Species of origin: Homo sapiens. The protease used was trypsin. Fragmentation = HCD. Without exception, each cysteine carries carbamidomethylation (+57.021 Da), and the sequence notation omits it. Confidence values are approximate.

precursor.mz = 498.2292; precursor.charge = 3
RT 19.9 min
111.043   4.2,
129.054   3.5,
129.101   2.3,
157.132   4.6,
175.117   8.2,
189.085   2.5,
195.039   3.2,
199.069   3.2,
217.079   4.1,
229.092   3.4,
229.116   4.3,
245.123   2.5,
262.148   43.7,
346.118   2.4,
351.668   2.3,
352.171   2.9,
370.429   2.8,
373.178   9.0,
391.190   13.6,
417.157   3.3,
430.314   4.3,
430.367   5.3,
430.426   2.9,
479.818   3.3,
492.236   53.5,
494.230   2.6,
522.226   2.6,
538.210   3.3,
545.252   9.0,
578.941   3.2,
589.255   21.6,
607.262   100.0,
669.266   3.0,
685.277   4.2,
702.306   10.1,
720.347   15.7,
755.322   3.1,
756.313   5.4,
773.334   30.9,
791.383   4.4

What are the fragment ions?
175.117,y1 +R
262.148,y2 +S
391.190,y3 +E
492.236,y4 +T
607.262,y5 +D
720.347,y6 +I
791.383,y7 +A
229.092,b2 +NN
702.306,b6
773.334,b7 +A
245.123,y2-NH3
373.178,y3-H2O
589.255,y5-H2O
351.668,y6-H2O(2+)
685.277,b6-NH3
755.322,b7-H2O
756.313,b7-NH3
189.085,SE-CO internal
199.069,SE-H2O internal
217.079,SE internal
229.116,ID internal
417.157,SEEA internal

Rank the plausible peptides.
NNKSEEAIDTESR
Confidence: secure